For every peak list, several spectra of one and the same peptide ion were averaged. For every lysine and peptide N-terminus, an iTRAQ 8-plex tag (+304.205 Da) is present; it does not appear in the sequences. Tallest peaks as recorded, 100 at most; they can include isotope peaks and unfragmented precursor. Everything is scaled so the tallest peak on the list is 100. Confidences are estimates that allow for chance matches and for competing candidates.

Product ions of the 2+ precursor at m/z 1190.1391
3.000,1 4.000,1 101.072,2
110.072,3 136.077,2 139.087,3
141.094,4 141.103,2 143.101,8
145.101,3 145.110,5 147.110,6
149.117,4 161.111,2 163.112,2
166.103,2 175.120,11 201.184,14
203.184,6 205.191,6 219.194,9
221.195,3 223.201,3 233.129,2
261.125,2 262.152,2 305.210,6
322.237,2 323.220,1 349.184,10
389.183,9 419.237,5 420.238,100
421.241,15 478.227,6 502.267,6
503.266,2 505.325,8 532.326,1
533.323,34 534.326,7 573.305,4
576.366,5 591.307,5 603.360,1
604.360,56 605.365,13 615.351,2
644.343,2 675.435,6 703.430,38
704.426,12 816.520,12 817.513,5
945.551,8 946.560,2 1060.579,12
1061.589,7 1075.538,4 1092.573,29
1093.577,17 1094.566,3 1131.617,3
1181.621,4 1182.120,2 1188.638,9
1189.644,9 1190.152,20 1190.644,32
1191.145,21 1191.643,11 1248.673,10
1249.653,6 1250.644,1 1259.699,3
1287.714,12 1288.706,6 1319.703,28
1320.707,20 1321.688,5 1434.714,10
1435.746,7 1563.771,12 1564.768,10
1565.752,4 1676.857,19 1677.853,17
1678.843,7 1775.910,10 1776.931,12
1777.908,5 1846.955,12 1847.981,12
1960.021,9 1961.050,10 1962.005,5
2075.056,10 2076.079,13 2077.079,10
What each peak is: y1 175.120, y2 262.152, y3 349.184, y4 478.227, y5 591.307, y9 1092.573, y11 1248.673, y12 1319.703, y13 1434.714, y14 1563.771, y15 1676.857, y16 1775.910, y17 1846.955, y18 1960.021, b1 420.238, b2 533.323, b3 604.360, b4 703.430, b5 816.520, b6 945.551, b7 1060.579, b8 1131.617, b10 1287.714, y5-H2O 573.305, y9-NH3 1075.538, a2 505.325, a3 576.366, a4 675.435, a10 1259.699, p-NH3++ 1181.621, p++ 1190.152, int. PY-CO 233.129, int. PY 261.125, int. PYQ 389.183, int. PYQL 502.267, int. PYQLL 615.351, immonium Q 101.072, immonium Y 136.077, cleaved tag 305.210, b1 isotope 421.241, int. PYQL isotope 503.266, b2 isotope 534.326, b3 isotope 605.365, b4 isotope 704.426, b5 isotope 817.513, b6 isotope 946.560, b7 isotope 1061.589, y9 isotope 1093.577, y9 2nd isotope 1094.566, p-NH3++ isotope 1182.120, p++ isotope 1190.644, p++ 2nd isotope 1191.145, p++ 3rd isotope 1191.643, b10 isotope 1288.706, y12 isotope 1320.707, y14 isotope 1564.768, y14 2nd isotope 1565.752, y15 isotope 1677.853, y15 2nd isotope 1678.843, y16 isotope 1776.931, y16 2nd isotope 1777.908, y17 isotope 1847.981, y18 isotope 1961.050
Sequence: DIAVLEDAGVPYQLLESSR (firm, 99%)
Calculated monoisotopic mass: 2378.2636 Da | Bonds covered: 14 of 18 | Species: Escherichia coli

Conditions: Derived from Escherichia coli. Spectra were acquired by HCD fragmentation.